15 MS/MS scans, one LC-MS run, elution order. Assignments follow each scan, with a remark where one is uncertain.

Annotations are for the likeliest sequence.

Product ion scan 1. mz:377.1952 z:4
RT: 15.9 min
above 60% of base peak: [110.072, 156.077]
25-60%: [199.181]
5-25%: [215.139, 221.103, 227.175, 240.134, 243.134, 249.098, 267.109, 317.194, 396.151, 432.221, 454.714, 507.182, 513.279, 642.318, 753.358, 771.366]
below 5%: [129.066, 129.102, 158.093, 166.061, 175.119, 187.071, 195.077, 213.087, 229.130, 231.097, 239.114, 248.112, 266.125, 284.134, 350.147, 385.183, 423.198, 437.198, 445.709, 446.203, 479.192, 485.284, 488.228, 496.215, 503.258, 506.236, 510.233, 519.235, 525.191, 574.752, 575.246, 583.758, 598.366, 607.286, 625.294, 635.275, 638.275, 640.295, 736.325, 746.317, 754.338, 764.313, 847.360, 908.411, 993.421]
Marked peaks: imm(H) = 110.072 | y1 = 156.077 | a2 = 199.181 | ET-H2O internal = 213.087 | LE-CO internal = 215.139 | b2 = 227.175 | ET internal = 231.097 | LE internal = 243.134 | y2-H2O = 266.125 | y2-NH3 = 267.109 | y2 = 284.134 | y3 = 385.183 | EEH internal = 396.151 | y7-H2O 2+ = 445.709 | y7-NH3 2+ = 446.203 | y7 2+ = 454.714 | y4-H2O = 496.215 | y8-H2O 2+ = 510.233 | y8 2+ = 519.235 | EEHE internal = 525.191 | y9-H2O 2+ = 574.752 | y9-NH3 2+ = 575.246 | y9 2+ = 583.758 | y5-NH3 = 625.294 | y10 2+ = 640.295 | y5 = 642.318 | y6-H2O = 753.358 | y6-NH3 = 754.338 | y6 = 771.366 | y7 = 908.411
Potential peptides:
1. ILLEEHEKETQH | 0.99
Matched intensity: 74%
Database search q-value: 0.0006
Measured neutral mass: 1504.752 Da
Specificity: one end was not made by the enzyme
Order taken from the database: K8-E9

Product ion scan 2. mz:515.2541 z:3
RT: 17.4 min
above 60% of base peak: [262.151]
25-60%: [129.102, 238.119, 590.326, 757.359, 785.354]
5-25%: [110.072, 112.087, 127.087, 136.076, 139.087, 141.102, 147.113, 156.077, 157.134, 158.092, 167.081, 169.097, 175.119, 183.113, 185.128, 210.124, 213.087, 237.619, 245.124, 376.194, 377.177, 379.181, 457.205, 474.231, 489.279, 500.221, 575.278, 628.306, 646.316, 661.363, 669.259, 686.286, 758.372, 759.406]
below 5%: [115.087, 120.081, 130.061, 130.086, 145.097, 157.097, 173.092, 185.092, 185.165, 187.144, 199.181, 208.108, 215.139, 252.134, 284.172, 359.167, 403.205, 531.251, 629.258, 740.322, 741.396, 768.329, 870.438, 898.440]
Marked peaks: imm(R-NH3) = 112.087 | GV-CO internal = 129.102 | AT-CO internal = 145.097 | GV internal = 157.097 | LA-CO internal = 157.134 | y1-NH3 = 158.092 | AT internal = 173.092 | y1 = 175.119 | PD-CO internal = 185.092 | LA internal = 185.128 | PD internal = 213.087 | y4 2+ = 237.619 | y2-NH3 = 245.124 | y2 = 262.151 | y3-H2O = 359.167 | y3 = 377.177 | y4-NH3 = 457.205 | y4 = 474.231 | b4 = 500.221 | y5 = 575.278 | y6-H2O = 628.306 | b5 = 629.258 | y6 = 646.316 | b6-NH3 = 669.259 | b6 = 686.286 | y7-H2O = 741.396 | a7 = 757.359 | y7 = 759.406 | b7-NH3 = 768.329 | b7 = 785.354 | a8 = 870.438 | b8 = 898.440
Potential peptides:
1. NNRN(+0.98)EGVLATPDSR | 0.50
2. NN(+0.98)RNEGVLATPDSR | 0.25
3. N(+0.98)NRNEGVLATPDSR | 0.20
Measured neutral mass: 1542.740 Da

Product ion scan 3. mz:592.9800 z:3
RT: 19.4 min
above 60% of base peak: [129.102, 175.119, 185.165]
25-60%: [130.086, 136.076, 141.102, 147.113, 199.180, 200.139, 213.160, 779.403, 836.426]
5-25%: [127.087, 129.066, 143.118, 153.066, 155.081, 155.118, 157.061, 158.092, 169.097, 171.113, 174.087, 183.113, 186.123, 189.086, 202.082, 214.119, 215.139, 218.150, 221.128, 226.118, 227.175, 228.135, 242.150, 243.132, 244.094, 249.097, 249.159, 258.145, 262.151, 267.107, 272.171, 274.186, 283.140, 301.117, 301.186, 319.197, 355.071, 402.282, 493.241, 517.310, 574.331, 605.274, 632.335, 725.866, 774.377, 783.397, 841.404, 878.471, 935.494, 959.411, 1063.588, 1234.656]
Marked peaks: y1-NH3 = 158.092 | y1 = 175.119 | a2 = 185.165 | b2 = 213.160 | y2 = 274.186 | EGN internal = 301.117 | y3 = 402.282 | y4 = 517.310 | y5 = 632.335 | y12 2+ = 725.866 | y13-NH3 2+ = 774.377 | y6 = 779.403 | y7 = 878.471 | y8 = 1063.588 | y10 = 1234.656
Potential peptides:
1. IVNSEGNK(+57.02)VFDDKVR | 0.70
Measured neutral mass: 1775.918 Da

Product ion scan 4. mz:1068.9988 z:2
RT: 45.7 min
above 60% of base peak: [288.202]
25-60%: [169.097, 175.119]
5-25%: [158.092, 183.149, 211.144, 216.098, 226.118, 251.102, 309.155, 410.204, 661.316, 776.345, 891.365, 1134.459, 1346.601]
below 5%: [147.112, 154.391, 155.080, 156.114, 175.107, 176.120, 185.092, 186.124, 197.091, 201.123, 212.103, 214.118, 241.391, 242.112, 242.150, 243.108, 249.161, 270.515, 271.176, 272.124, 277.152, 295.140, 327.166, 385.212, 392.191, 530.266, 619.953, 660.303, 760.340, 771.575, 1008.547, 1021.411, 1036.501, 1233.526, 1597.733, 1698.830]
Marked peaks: y1-NH3 = 158.092 | PA internal = 169.097 | y1 = 175.119 | a2 = 183.149 | VN-CO internal = 186.124 | b2 = 211.144 | VN internal = 214.118 | PAG internal = 226.118 | YL-CO internal = 249.161 | SY internal = 251.102 | y2-NH3 = 271.176 | YL internal = 277.152 | y2 = 288.202 | PAGT internal = 327.166 | y5 = 661.316 | y6 = 776.345 | y7 = 891.365 | y9 = 1134.459 | y10 = 1233.526 | y11 = 1346.601
Potential peptides:
1. IPAGTTSYLVNQ(+0.98)DDEEDLR | 0.35
2. IPAGTTSYLVN(+0.98)QDDEEDLR | 0.30
3. LPAGTTSYLVN(+0.98)QDDEEDLR | 0.30
Measured neutral mass: 2135.983 Da

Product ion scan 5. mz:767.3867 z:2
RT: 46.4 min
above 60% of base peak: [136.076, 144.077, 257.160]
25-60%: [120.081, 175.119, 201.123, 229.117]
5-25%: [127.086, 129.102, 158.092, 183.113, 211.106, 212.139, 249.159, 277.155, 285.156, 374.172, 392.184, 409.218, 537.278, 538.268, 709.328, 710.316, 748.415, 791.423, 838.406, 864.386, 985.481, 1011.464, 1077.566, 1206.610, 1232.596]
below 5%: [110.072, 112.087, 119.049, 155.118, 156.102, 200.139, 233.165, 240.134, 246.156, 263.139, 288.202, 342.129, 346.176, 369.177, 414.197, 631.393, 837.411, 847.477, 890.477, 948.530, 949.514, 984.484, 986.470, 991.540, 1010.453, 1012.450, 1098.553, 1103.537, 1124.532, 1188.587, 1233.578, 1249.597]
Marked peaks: imm(R-NH3) = 112.087 | a2 = 144.077 | y1-NH3 = 158.092 | y1 = 175.119 | a3 = 257.160 | b3 = 285.156 | y2 = 288.202 | b4 = 414.197 | y7 = 890.477 | y8 = 991.540 | y9-NH3 = 1103.537 | y10-NH3 = 1232.596 | y10 = 1249.597
Potential peptides:
1. NGLEETIC(+57.02)SAK(+43.01)IR | 0.30
2. (+43.01)-NGLEETIC(+57.02)SAKIR | 0.10
Measured neutral mass: 1532.759 Da

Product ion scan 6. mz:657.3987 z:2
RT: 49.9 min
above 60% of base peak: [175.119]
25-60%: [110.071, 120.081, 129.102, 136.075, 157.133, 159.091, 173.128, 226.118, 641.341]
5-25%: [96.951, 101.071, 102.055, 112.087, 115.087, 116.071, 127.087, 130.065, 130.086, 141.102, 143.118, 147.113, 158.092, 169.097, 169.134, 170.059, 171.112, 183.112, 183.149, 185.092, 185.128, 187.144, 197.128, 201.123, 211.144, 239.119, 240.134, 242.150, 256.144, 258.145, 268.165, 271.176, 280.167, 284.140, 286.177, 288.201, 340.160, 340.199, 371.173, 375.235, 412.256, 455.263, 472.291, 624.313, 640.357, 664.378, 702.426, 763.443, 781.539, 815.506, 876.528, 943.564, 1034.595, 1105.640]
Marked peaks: imm(Q) = 101.071 | imm(R-NH3) = 112.087 | a2 = 143.118 | y1-NH3 = 158.092 | b2 = 171.112 | y1 = 175.119 | b3-H2O = 240.134 | b3 = 258.145 | y2-NH3 = 271.176 | y2 = 288.201 | y8 2+ = 472.291 | y6 = 702.426 | y7 = 815.506 | y8 = 943.564
Potential peptides:
1. GLSLQLVSK(+43.01)GIR | 0.65
Measured neutral mass: 1312.783 Da

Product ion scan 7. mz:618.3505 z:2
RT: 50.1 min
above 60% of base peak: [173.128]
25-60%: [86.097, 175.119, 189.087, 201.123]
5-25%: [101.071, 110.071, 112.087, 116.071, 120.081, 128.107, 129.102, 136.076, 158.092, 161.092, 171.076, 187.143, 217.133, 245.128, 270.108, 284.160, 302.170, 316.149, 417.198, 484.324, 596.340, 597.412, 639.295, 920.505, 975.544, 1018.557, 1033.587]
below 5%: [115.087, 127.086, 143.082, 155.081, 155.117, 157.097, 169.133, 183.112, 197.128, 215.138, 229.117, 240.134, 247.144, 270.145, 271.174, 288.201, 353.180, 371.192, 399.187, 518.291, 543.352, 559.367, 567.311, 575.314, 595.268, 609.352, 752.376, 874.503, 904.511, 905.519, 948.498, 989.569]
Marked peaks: imm(L/I) = 86.097 | imm(R-NH3) = 112.087 | y1-NH3 = 158.092 | TS-CO internal = 161.092 | PV-CO internal = 169.133 | TS-H2O internal = 171.076 | a2 = 173.128 | y1 = 175.119 | b2-H2O = 183.112 | TS internal = 189.087 | PV internal = 197.128 | b2 = 201.123 | y2-NH3 = 271.174 | b3-H2O = 284.160 | y2 = 288.201 | b3 = 302.170 | b4-H2O = 371.192 | y4 = 484.324 | y9 2+ = 518.291 | y5 = 597.412 | b6 = 639.295 | b7 = 752.376 | a9 = 920.505 | b9 = 948.498 | y9-NH3 = 1018.557
Potential peptides:
1. TVTSLDLPVLR with a sodium ion in place of a proton (+21.982 Da); the site is not settled | 0.90
Measured neutral mass: 1234.686 Da

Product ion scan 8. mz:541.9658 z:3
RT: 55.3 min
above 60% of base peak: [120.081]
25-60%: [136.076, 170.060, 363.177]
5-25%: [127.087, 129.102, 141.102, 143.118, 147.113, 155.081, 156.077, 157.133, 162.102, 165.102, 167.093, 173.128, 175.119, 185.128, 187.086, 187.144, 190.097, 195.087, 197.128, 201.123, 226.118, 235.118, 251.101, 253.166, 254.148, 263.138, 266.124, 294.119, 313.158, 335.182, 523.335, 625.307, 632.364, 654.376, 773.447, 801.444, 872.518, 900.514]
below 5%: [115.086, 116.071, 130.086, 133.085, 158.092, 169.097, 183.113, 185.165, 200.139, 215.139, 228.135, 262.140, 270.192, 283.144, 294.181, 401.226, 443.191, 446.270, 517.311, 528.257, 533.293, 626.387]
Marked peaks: imm(F) = 120.081 | b2-NH3 2+ = 127.087 | b3-H2O 2+ = 175.119 | PAG internal = 226.118 | b2-NH3 = 253.166 | PGV internal = 254.148 | y2 = 263.138 | AGH internal = 266.124 | b2 = 270.192 | y6 2+ = 313.158 | PAGH internal = 363.177 | b7 2+ = 401.226 | b5 = 523.335 | y5 = 528.257 | y6 = 625.307 | b6 = 654.376 | a7 = 773.447 | b7 = 801.444 | a8 = 872.518 | b8 = 900.514
Potential peptides:
1. LRPGVMFVVPAGHPF | 0.99
Matched intensity: 47%
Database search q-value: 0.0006
Measured neutral mass: 1622.876 Da
Specificity: one end was not made by the enzyme
Order taken from the database: L1-R2, P3-V5, A11-H13, P14-F15

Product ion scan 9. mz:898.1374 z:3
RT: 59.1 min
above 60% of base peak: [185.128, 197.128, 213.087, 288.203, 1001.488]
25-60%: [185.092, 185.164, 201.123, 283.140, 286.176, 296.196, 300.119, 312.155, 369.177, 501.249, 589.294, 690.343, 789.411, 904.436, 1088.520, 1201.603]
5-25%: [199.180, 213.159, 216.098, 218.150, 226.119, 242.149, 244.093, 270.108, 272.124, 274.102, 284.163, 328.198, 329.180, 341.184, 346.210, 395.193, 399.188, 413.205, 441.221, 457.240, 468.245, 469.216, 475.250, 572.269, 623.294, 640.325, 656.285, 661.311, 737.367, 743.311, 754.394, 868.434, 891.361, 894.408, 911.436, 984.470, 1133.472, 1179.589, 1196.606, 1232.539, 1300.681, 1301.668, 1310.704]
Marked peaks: SP internal = 185.092 | b2 = 185.128 | VI-CO internal = 185.164 | PV internal = 197.128 | y2-NH3 = 201.123 | DP internal = 213.087 | VI internal = 213.159 | TN internal = 216.098 | y2 = 218.150 | NE internal = 244.093 | GDP internal = 270.108 | VGD internal = 272.124 | PAN internal = 283.140 | b3 = 286.176 | PVV internal = 296.196 | SPD internal = 300.119 | DPV internal = 312.155 | y3-H2O = 328.198 | y3-NH3 = 329.180 | ATPA internal = 341.184 | y3 = 346.210 | VGDP internal = 369.177 | SPDV internal = 399.188 | ISPD internal = 413.205 | y4-H2O = 457.240 | PANW internal = 469.216 | y4 = 475.250 | y9 2+ = 501.249 | y5-NH3 = 572.269 | y5 = 589.294 | PANWK(+43.01) internal = 640.325 | PDVTNE internal = 656.285 | y6 = 690.343 | b7-NH3 = 737.367 | b7 = 754.394 | y7 = 789.411 | y8 = 904.436 | y9-NH3 = 984.470 | y9 = 1001.488 | y10 = 1088.520 | b11-NH3 = 1179.589 | b11 = 1196.606 | y11 = 1201.603 | y12 = 1300.681
Potential peptides:
1. IATPANWK(+43.01)VGDPVVISPDVTNEQAK | 0.90
Matched intensity: 77%
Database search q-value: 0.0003
Measured neutral mass: 2691.390 Da
Order taken from the database: I1-A2, P4-W7, K8-D11, P12-V13, A24-K25

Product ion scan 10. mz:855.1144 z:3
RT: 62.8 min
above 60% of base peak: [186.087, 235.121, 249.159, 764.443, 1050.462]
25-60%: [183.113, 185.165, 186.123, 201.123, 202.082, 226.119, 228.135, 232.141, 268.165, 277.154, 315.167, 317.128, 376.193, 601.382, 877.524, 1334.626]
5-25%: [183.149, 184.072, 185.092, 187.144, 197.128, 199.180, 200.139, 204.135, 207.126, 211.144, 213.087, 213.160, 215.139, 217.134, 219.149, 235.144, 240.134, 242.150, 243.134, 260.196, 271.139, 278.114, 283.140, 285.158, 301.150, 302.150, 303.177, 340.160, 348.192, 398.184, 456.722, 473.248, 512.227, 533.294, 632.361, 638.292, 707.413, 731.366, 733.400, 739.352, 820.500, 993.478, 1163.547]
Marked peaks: b2 = 186.087 | y2 = 232.141 | b3 = 317.128 | y5 = 601.382 | y6 = 764.443 | y7 = 877.524
Potential peptides:
1. NAMFVPHYNLNANSIIYALK(+57.02)GR | 0.20
2. NAMFVPHYNLNANSILYALK(+57.02)GR | 0.20
Measured neutral mass: 2562.321 Da

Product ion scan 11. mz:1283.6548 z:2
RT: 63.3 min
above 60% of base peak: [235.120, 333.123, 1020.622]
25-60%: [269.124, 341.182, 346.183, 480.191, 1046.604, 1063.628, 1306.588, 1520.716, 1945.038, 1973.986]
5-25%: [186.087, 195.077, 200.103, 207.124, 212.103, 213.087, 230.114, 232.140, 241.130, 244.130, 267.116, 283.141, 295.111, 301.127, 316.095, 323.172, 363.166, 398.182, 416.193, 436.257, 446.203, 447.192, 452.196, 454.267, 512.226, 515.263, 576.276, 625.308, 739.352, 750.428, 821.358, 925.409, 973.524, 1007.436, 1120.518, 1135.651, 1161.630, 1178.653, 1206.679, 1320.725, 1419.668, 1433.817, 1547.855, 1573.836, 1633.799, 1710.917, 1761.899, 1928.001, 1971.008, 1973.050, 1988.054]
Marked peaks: b2 = 186.087 | y2 = 232.140 | b3-CH4SO = 269.124 | b3-NH3 = 316.095 | b3 = 333.123 | b4-CH4SO = 416.193 | a4 = 452.196 | b4 = 480.191 | b5-CH4SO = 515.263 | y9-H2O = 1046.604 | y10-NH3 = 1161.630 | y10 = 1178.653 | y14-NH3 = 1573.836 | y17-NH3 = 1971.008
Potential peptides:
1. NAM(+15.99)FVPHYNLNANSVLYALK(+58.01)GR | 0.35
Measured neutral mass: 2565.295 Da

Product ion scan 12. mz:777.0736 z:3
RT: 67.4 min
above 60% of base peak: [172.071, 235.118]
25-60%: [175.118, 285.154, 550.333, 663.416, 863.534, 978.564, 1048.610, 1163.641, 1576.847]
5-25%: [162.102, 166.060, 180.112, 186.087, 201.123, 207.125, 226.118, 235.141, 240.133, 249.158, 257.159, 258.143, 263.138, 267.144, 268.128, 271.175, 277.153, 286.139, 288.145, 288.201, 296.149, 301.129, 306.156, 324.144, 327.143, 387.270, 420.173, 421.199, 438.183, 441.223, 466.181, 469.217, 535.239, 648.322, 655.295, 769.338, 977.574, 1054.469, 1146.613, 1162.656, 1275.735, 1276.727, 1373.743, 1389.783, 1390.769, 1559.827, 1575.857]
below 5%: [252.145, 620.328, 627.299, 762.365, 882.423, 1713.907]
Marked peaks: b2 = 172.071 | y1 = 175.118 | NA internal = 186.087 | SL internal = 201.123 | PH-CO internal = 207.125 | PH internal = 235.118 | YV-CO internal = 235.141 | IY-CO internal = 249.158 | a3 = 257.159 | YV internal = 263.138 | b3-H2O = 267.144 | b3-NH3 = 268.128 | y2-NH3 = 271.175 | IY internal = 277.153 | b3 = 285.154 | y2 = 288.201 | HW-CO internal = 296.149 | APH internal = 306.156 | HW internal = 324.144 | y3 = 387.270 | PHW internal = 421.199 | YAPH internal = 469.217 | y4 = 550.333 | y5 = 663.416 | y7 = 863.534 | y8 = 977.574 | y9 = 1048.610 | b9 = 1054.469 | y10 = 1162.656 | y11 = 1275.735 | y12-NH3 = 1373.743 | y12 = 1390.769 | y13-NH3 = 1559.827 | y13 = 1576.847 | y14 = 1713.907
Potential peptides:
1. NGIYAPHWN(+0.98)INANSLLYVIR | 0.65
2. NGIYAPHWNIN(+0.98)ANSLLYVIR | 0.30
Measured neutral mass: 2328.199 Da

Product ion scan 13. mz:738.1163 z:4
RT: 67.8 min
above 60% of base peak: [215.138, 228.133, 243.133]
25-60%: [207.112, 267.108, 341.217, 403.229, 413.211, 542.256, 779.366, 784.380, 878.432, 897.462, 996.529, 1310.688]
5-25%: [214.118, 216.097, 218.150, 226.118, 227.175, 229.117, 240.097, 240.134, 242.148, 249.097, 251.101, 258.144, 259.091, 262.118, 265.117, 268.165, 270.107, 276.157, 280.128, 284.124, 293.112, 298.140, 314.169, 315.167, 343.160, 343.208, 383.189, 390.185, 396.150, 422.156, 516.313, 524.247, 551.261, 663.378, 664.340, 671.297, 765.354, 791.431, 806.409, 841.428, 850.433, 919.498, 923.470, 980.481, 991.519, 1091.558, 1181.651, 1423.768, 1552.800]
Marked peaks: y3 2+ = 207.112 | b2 = 228.133 | y2-H2O = 258.144 | y2 = 276.157 | LEA internal = 314.169 | b3 = 341.217 | EEH internal = 396.150 | y3 = 413.211 | YEE internal = 422.156 | y4-H2O = 524.247 | y4 = 542.256 | y5 = 671.297 | y6 = 784.380 | y13 2+ = 841.428 | y7 = 897.462 | y15 2+ = 980.481 | y8 = 996.529 | y9 = 1181.651 | y10 = 1310.688 | y11 = 1423.768 | y12 = 1552.800
Potential peptides:
1. NILEASFNTDYEEIEK(+57.02)VLLEEHEK | 0.85
Matched intensity: 39%
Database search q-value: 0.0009
Measured neutral mass: 2948.436 Da
Order taken from the database: N1-I2, E4-T9, D10-Y11, E23-K24

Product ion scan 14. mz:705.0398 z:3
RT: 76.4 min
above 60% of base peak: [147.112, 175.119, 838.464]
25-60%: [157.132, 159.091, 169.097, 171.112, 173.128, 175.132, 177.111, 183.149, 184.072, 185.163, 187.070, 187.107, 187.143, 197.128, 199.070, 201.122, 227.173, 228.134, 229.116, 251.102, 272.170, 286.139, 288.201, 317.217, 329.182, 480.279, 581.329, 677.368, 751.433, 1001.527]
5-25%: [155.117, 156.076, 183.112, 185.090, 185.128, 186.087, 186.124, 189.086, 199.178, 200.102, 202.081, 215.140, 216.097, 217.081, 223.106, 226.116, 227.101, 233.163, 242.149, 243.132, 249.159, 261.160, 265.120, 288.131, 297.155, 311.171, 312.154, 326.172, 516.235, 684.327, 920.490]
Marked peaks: y1 = 147.112 | imm(W) = 159.091 | a2 = 189.086 | b2-H2O = 199.070 | AAG internal = 200.102 | b2 = 217.081 | GVA internal = 228.134 | VAA internal = 242.149 | SLQ-H2O internal = 311.171 | b3-H2O = 312.154 | y3 = 317.217 | SLQ internal = 329.182 | y4 = 480.279 | y5 = 581.329 | y7 = 751.433 | y8 = 838.464 | y9 = 1001.527
Potential peptides:
1. ESLQWGVAAGLYSGLTYGLK | 0.90
Matched intensity: 32%
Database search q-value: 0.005
Measured neutral mass: 2112.098 Da
Order taken from the database: E1-S2, L3-L11, G14-L15, G18-L19

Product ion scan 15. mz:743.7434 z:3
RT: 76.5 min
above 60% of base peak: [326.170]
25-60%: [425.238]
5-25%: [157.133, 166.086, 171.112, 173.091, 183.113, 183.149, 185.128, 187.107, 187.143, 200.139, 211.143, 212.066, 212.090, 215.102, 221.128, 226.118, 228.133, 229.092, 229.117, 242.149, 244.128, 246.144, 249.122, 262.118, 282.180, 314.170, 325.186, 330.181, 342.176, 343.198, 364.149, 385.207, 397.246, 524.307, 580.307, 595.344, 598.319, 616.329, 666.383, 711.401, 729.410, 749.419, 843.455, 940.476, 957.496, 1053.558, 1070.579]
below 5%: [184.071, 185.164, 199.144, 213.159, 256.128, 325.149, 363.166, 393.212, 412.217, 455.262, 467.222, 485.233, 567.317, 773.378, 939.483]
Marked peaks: a2 = 157.133 | b2 = 185.128 | AAT-H2O internal = 226.118 | y2-H2O = 228.133 | y2-NH3 = 229.117 | b3 = 242.149 | AAT internal = 244.128 | y2 = 246.144 | DVV internal = 314.170 | b4-H2O = 325.186 | PLD internal = 326.170 | INN internal = 342.176 | b4 = 343.198 | TFN internal = 363.166 | DVVA internal = 385.207 | y3 = 393.212 | b5-H2O = 412.217 | PLDV internal = 425.238 | INNL internal = 455.262 | PLDVV internal = 524.307 | PLDVVA internal = 595.344 | b7-H2O = 598.319 | b7 = 616.329 | b8-H2O = 711.401 | b8 = 729.410 | b9 = 843.455 | b10-H2O = 939.483 | b10-NH3 = 940.476 | b10 = 957.496 | b11-NH3 = 1053.558 | b11 = 1070.579
Potential peptides:
1. LAGTSSVINNLPLDVVAATFNL | 0.90
Matched intensity: 60%
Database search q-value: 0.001
Measured neutral mass: 2228.208 Da
Specificity: one end was not made by the enzyme
Order taken from the database: L1-A2, S5-V7, P12-T19, N21-L22

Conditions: The digestion used trypsin. Peptide fragmentation: HCD.